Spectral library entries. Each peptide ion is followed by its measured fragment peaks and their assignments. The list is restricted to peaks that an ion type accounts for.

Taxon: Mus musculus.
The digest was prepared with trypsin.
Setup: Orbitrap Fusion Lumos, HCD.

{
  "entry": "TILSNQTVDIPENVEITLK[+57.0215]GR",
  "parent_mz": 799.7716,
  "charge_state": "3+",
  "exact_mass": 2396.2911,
  "ions": {"175.12": [7, "y1"], "187.14": [72, "a2"], "215.14": [58, "b2"], "232.14": [10, "y2"], "316.15": [12, "int TVD"], "341.15": [19, "int PEN"], "417.26": [9, "y3"], "440.21": [7, "int PENV"], "530.33": [9, "y4"], "631.39": [26, "y5"], "639.35": [7, "b6-H2O"], "656.87": [15, "y11^2"], "657.37": [29, "b6"], "741.37": [8, "b7-NH3"], "744.47": [24, "y6"], "873.51": [35, "y7"], "1086.62": [14, "y9"], "1087.63": [15, "y9 13C"], "1295.69": [8, "y11-NH3"], "1312.72": [68, "y11"], "1313.72": [100, "y11 13C"], "1540.83": [7, "y13"]}
}
Probability: 0.90

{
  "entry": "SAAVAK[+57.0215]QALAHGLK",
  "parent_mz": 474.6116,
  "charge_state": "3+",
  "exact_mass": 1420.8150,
  "ions": {"129.10": [31, "y1-H2O"], "130.09": [14, "y1-NH3"], "131.08": [100, "a2"], "143.12": [23, "int AV-CO"], "147.11": [23, "y1"], "157.13": [19, "int AL-CO"], "159.08": [65, "b2"], "171.11": [12, "int AV"], "185.13": [8, "int AL"], "195.09": [5, "int HG"], "200.10": [4, "int QA"], "230.12": [22, "b3"], "242.15": [6, "int AAV"], "260.20": [5, "y2"], "266.12": [4, "int AHG"], "317.22": [23, "y3"], "385.22": [8, "int AK[+57.0215]Q"], "454.28": [19, "y4"], "511.81": [15, "y9^2"], "525.32": [20, "y5"], "547.33": [26, "y10^2"], "547.83": [29, "y10^2 13C"], "596.86": [13, "y11^2"], "597.37": [17, "y11^2 13C"], "632.38": [18, "y12^2"], "638.40": [10, "y6"], "709.43": [24, "y7"], "820.47": [16, "y8-NH3"], "837.50": [23, "y8"], "1022.62": [5, "y9"], "1093.66": [8, "y10"]}
}
Probability: 0.90